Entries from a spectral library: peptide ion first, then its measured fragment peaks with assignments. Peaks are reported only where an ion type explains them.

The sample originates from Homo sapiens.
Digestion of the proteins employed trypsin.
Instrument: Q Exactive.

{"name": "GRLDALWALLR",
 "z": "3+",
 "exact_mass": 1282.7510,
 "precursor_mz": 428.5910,
 "mz": [159.0923, 175.1194, 271.1765, 288.2025, 321.1951, 401.2889, 442.2397, 472.3257, 513.2809, 598.3688, 626.3643, 658.4108],
 "y": [999, 381, 75, 93, 78, 259, 383, 718, 573, 101, 526, 380],
 "annotation": ["immonium W", "y1", "y2-NH3", "y2", "y5-NH3^2+", "y3", "b4", "y4", "b5", "a6", "b6", "y5"]}
Probability: 0.99

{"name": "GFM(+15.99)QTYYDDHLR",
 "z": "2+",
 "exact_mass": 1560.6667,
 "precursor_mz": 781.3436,
 "mz": [101.0711, 120.0809, 175.1185, 177.1017, 205.0967, 276.0999, 288.2024, 352.1299, 425.2607, 540.2855, 655.3101, 818.3757, 981.4325, 1082.4729, 1210.5463],
 "y": [208, 316, 320, 302, 697, 682, 324, 264, 999, 363, 209, 573, 952, 653, 551],
 "annotation": ["immonium Q", "immonium F", "y1", "a2", "b2", "int M(+15.99)Q", "y2", "b3", "y3", "y4", "y5", "y6", "y7", "y8", "y9"]}
Probability: 0.99